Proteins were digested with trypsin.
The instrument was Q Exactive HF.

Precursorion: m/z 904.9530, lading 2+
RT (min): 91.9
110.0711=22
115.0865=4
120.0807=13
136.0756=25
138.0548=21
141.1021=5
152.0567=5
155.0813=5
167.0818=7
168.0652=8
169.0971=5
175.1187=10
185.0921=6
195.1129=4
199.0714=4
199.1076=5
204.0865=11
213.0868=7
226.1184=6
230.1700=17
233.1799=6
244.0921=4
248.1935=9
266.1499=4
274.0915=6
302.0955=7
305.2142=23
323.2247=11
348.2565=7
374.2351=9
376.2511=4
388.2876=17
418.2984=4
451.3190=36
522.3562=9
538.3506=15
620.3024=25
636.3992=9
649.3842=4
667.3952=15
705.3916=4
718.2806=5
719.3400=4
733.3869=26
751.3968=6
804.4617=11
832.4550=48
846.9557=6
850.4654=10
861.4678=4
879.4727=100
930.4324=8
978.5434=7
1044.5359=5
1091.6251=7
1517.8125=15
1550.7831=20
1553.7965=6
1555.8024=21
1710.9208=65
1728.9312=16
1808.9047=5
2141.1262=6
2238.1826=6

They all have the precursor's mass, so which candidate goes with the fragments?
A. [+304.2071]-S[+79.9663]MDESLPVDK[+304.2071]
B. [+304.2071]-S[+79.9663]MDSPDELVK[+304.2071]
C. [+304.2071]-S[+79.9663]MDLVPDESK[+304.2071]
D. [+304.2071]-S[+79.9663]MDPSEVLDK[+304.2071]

Best fit: C
A count of matched b and y ions gives 3 for A, 3 for B, 8 for C and 3 for D.

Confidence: high, 99%
Fragment assignments: 879.4727 (y5); 832.4550 (b5-H3PO4); 451.3190 (y1); 733.3869 (b4-H3PO4); 620.3024 (b3-H3PO4); 305.2142 (tag ion); 667.3952 (y3); 538.3506 (y2); 930.4324 (b5); 1091.6251 (y7); 978.5434 (y6); 1044.5359 (b7-H3PO4); 1808.9047 (prec); 718.2806 (b3); 861.4678 (y5-H2O); 649.3842 (y3-H2O)